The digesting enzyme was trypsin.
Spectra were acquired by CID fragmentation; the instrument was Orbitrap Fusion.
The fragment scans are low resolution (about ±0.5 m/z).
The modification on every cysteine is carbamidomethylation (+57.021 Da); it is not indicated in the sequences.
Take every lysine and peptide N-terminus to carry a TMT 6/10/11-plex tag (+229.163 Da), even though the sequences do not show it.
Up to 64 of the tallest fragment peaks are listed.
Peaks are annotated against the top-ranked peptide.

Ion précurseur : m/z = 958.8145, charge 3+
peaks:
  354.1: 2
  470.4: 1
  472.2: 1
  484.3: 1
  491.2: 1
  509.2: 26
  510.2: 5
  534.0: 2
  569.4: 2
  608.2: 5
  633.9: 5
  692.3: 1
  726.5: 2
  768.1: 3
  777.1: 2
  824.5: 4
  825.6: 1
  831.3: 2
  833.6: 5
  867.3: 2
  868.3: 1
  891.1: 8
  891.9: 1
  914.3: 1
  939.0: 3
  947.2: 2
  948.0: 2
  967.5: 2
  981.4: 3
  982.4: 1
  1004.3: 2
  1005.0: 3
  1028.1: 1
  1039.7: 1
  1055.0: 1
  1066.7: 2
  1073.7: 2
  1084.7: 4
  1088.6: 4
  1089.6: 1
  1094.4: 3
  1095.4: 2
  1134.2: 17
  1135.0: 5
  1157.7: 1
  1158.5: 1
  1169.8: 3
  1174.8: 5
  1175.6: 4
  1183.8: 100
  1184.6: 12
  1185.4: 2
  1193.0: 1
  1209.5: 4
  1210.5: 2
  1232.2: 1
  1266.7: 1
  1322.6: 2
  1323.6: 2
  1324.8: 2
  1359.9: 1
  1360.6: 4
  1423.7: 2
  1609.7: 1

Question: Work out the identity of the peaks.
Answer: y5 (509.2) | y5 iso1 (510.2) | y6 (608.2) | b10^2+ (633.9) | b12^2+ (726.5) | b14-H2O^2+ (824.5) | b14^2+ (833.6) | y8 (867.3) | y8 iso1 (868.3) | b15^2+ (891.1) | y9 (981.4) | y9 iso1 (982.4) | b17^2+ (1005.0) | y10 (1094.4) | y10 iso1 (1095.4) | b19^2+ (1134.2) | b20^2+ (1183.8) | y11 (1209.5) | y11 iso1 (1210.5) | y12 (1322.6) | b23^2+ (1324.8) | b24^2+ (1360.6) | y13 (1423.7)

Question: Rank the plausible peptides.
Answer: IEPSSSHVAEGQTLDLNCVVPGQAH
Match probability: 99%

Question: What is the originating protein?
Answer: Basement membrane-specific heparan sulfate proteoglycan core protein (HSPG2, P98160), residues 2156 to 2180.